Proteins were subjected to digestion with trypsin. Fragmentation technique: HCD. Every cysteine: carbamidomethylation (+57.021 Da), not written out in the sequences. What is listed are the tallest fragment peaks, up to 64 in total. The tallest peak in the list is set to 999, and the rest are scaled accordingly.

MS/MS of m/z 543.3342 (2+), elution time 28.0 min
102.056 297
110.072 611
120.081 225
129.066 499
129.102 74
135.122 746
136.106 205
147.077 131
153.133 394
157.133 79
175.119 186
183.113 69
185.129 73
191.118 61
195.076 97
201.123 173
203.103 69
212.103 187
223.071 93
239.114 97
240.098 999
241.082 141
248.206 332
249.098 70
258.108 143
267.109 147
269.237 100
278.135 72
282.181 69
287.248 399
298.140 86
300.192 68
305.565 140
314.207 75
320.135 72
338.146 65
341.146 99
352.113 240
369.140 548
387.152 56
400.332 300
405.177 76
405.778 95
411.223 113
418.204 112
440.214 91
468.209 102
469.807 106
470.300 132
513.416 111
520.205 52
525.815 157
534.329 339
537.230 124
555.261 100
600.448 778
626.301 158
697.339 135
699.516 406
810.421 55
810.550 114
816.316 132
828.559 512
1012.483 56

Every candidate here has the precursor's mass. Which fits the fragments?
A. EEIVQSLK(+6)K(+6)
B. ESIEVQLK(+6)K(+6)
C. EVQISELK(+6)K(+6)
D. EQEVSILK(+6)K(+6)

Option D, EQEVSILK(+6)K(+6). Looking at matched b and y ions, we get 3 for A, 3 for B, 3 for C and 9 for D.

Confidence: high
Annotation:
  102.056 a1
  135.122 y1-H2O
  136.106 y1-NH3
  153.133 y1
  183.113 SI-H2O internal
  201.123 SI internal
  240.098 b2-H2O
  241.082 b2-NH3
  248.206 LK(+6) internal
  258.108 b2
  269.237 y2-H2O
  282.181 VSI-H2O internal
  287.248 y2
  300.192 VSI internal
  314.207 SIL internal
  369.140 b3-H2O
  387.152 b3
  400.332 y3
  405.778 y7-H2O(2+)
  468.209 b4-H2O
  469.807 y8-H2O(2+)
  470.300 y8-NH3(2+)
  513.416 y4
  534.329 parent-H2O(2+)
  600.448 y5
  699.516 y6
  810.550 y7-H2O
  828.559 y7